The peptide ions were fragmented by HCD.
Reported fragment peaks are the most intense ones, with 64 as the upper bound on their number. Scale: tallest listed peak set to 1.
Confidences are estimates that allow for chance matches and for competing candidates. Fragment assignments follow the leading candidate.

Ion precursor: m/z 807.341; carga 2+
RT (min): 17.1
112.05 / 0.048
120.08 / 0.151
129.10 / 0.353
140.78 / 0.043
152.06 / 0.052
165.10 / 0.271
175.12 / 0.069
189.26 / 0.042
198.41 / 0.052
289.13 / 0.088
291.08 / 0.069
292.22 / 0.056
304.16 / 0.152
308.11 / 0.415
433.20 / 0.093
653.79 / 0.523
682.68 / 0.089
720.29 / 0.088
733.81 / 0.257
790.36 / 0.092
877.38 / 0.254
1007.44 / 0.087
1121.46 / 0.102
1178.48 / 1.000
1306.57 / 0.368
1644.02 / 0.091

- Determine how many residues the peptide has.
  A total of 13 residues.

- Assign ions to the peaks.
  y1 +R 175.12, y2 +E 304.16, y3 +E 433.20, y6 +LED 790.36, y7 +S 877.38, y9 +DE 1121.46, y10 +G 1178.48, y11 +K 1306.57, y11(2+) 653.79, y12(2+) +C[Carbamidomethyl] 733.81, b2 +FC[Carbamidomethyl] 308.11, b12(2+) 720.29, internal C[Carbamidomethyl]K 289.13, Imm-F 120.08

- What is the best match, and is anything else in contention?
  FC[Carbamidomethyl]KGDESLEDEER - near certain, 99%

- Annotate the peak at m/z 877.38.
  The peak at m/z 877.38 is y7: the last 7 residues (SLEDEER), charge 1+.

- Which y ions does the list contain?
  y1, y2, y3, y6, y7, y9, y10, y11 and y12.

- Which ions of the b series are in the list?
  b2 and b12.